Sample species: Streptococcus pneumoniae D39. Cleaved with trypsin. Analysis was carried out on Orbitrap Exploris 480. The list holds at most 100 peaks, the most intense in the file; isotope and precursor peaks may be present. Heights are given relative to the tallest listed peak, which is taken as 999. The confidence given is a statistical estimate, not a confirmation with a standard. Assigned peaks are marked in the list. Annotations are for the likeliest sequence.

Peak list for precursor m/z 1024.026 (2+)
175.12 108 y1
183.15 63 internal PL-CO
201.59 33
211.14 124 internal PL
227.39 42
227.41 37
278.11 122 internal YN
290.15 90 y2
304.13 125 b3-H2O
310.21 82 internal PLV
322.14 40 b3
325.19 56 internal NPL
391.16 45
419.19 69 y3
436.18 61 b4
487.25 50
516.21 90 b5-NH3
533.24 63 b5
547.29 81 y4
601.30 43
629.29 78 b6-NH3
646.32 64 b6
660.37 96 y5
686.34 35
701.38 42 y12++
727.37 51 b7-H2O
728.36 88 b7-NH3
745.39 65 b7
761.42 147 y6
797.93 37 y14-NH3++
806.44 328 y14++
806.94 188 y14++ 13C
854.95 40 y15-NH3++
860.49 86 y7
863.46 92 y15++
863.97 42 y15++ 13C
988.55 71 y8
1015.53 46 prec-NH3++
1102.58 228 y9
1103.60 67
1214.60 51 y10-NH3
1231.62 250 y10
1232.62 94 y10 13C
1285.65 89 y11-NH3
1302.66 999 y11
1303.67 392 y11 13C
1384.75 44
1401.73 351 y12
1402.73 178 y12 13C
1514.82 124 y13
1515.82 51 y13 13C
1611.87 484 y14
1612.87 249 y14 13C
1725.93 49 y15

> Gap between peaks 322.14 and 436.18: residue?
It works out to 114.04, which fits asparagine (N) (residue mass 114.04).

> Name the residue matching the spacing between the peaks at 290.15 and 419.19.
The difference is 129.04, which corresponds to glutamate (E), residue mass 129.04.

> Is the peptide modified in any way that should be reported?
No, nothing to report.

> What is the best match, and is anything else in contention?
GTYNPLVAENQVTLKEDR - 0.99

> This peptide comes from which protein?
Small ribosomal subunit protein bS16 (rpsP, Q04LD0), residues 38 to 55.